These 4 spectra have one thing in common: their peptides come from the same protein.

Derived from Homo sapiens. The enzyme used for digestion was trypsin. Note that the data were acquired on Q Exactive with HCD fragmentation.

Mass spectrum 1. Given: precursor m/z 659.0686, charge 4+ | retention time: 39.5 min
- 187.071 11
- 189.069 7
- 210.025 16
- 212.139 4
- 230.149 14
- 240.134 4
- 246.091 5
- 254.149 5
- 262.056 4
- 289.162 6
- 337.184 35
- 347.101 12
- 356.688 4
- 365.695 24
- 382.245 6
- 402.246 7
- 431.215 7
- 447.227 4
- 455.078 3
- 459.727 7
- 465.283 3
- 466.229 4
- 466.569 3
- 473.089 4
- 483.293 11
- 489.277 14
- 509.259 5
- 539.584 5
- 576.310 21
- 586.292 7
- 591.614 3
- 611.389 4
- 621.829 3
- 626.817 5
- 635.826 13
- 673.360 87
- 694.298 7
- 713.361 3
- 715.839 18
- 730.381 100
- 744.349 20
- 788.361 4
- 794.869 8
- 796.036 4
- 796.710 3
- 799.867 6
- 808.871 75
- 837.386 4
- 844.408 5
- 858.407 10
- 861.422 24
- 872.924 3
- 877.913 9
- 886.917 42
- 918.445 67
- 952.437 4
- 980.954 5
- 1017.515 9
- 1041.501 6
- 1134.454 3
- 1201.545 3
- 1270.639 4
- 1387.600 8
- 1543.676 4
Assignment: KTPGVKPC(+57.02)ESSVC(+57.02)GEVGMGPSSLNR 99%
Peak identities: internal GE at 187.071, internal GM at 189.069, b2-H2O at 212.139, b2 at 230.149, internal GMG at 246.091, internal PGV at 254.149, y2 at 289.162, y6++ at 337.184, internal C(+57.02)GE at 347.101, y7-H2O++ at 356.688, y7++ at 365.695, internal PGVK at 382.245, y3 at 402.246, y8++ at 431.215, y9++ at 459.727, b5-H2O at 465.283, b5 at 483.293, y4 at 489.277, y10++ at 509.259, b15+++ at 539.584, y5 at 576.310, b11++ at 586.292, b17+++ at 591.614, b6 at 611.389, b12-H2O++ at 626.817, b12++ at 635.826, y6 at 673.360, y7-NH3 at 713.361, b13++ at 715.839, y7 at 730.381, b14++ at 744.349, b15-H2O++ at 799.867, b15++ at 808.871, b16++ at 858.407, y8 at 861.422, b17-H2O++ at 877.913, b17++ at 886.917, y9 at 918.445, b18++ at 952.437, b19++ at 980.954, y10 at 1017.515, b12 at 1270.639

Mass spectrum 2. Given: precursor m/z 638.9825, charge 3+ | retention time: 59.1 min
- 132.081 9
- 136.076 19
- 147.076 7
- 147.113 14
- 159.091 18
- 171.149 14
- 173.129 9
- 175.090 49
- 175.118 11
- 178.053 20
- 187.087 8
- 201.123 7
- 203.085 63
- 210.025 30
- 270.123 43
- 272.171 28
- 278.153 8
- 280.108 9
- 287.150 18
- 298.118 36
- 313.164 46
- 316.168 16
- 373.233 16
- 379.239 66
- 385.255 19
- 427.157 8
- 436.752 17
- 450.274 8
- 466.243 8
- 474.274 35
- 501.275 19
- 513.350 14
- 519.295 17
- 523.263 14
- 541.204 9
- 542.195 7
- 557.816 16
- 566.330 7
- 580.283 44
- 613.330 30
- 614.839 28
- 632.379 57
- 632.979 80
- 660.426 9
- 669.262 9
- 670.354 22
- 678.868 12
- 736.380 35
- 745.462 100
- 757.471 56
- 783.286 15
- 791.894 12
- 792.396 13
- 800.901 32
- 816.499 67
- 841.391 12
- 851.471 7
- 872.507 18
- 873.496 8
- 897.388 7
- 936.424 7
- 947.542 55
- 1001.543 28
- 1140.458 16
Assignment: QWEDQNIEDPFKIPR 99%
Peak identities: imm(W) at 159.091, y1 at 175.118, y2 at 272.171, a2 at 287.150, b2-NH3 at 298.118, y6++ at 379.239, y3 at 385.255, b3-NH3 at 427.157, y7++ at 436.752, y8++ at 501.275, y4 at 513.350, b4-H2O at 541.204, y9++ at 557.816, y10++ at 614.839, prec-H2O+++ at 632.979, b5-H2O at 669.262, y11-NH3++ at 670.354, y11++ at 678.868, y12++ at 736.380, y6 at 757.471, y13-H2O++ at 791.894, y13-NH3++ at 792.396, y13++ at 800.901, y8 at 1001.543, b9-H2O at 1140.458

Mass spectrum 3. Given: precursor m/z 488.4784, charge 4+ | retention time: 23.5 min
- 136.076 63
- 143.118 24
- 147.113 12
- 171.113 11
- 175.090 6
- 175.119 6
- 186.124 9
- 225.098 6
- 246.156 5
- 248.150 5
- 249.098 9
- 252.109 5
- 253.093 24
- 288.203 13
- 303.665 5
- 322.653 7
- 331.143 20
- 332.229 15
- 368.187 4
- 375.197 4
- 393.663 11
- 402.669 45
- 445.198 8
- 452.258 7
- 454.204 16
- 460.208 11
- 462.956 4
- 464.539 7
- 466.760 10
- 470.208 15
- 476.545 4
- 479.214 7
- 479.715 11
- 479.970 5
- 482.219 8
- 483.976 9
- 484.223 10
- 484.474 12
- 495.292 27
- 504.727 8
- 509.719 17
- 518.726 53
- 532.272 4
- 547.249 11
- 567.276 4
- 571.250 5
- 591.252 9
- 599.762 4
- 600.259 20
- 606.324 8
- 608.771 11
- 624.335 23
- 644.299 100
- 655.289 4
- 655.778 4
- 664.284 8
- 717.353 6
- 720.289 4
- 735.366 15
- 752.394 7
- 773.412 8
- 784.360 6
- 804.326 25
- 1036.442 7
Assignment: DHTGREPNEYQEYGKK 99%
Peak identities: imm(Y) at 136.076, y1 at 147.113, internal GK at 186.124, a2 at 225.098, y4++ at 248.150, b2 at 253.093, y5-H2O++ at 303.665, y3 at 332.229, y6-NH3++ at 368.187, b8-H2O++ at 445.198, b8++ at 454.204, prec-H2O++++ at 483.976, prec-NH3++++ at 484.223, prec-NH3++++ isotope at 484.474, y4 at 495.292, b9-H2O++ at 509.719, b9++ at 518.726, b10-H2O++ at 591.252, b10++ at 600.259, y5-H2O at 606.324, y5 at 624.335, b11-NH3++ at 655.778, b11++ at 664.284, b12-NH3++ at 720.289, y6-NH3 at 735.366, y6 at 752.394, b9 at 1036.442
Further peaks fit a co-eluting peptide: GIC(+57.02)PGDEAR (2+, m/z 487.72): b2 at 171.113, y1 at 175.119, y2 at 246.156, b3 at 331.143, y3 at 375.197, y5 at 547.249, y6 at 644.299, y7 at 804.326

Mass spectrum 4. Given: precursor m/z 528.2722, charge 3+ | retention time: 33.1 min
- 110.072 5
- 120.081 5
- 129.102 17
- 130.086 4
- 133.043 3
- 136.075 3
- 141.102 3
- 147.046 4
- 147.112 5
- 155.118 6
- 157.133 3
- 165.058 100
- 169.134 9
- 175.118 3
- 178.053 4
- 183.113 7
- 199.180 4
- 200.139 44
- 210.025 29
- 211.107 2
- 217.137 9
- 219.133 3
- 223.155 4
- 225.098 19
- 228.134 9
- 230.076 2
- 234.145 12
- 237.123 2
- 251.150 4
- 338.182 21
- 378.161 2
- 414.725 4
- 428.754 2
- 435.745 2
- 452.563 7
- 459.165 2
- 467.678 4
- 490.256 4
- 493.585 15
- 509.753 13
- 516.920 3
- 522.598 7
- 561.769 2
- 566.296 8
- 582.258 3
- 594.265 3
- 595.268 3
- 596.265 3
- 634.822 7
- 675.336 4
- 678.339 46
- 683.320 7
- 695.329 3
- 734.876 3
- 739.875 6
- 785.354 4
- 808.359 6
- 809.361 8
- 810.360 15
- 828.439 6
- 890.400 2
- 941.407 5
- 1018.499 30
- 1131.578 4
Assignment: NISHIPERLC(+57.02)ESK 99%
Peak identities: imm(H) at 110.072, y1-H2O at 129.102, y1-NH3 at 130.086, imm(C(cam)) at 133.043, y1 at 147.112, a2 at 200.139, b2-NH3 at 211.107, b2 at 228.134, y2 at 234.145, internal ISH at 338.182, y11+++ at 452.563, y12+++ at 490.256, y8++ at 509.753, prec-NH3+++ at 522.598, y9++ at 566.296, y10++ at 634.822, b11++ at 675.336, y11++ at 678.339, y12++ at 734.876, y8 at 1018.499, y9 at 1131.578

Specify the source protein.
Zinc finger protein 627 (ZNF627, Q7L945).

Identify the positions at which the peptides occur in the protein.
QWEDQNIEDPFKIPR (46-60), NISHIPERLCESK (62-74), KTPGVKPCESSVCGEVGMGPSSLNR (94-118), DHTGREPNEYQEYGKK (122-137).

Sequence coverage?
15% of the sequence (69 out of 461 residues).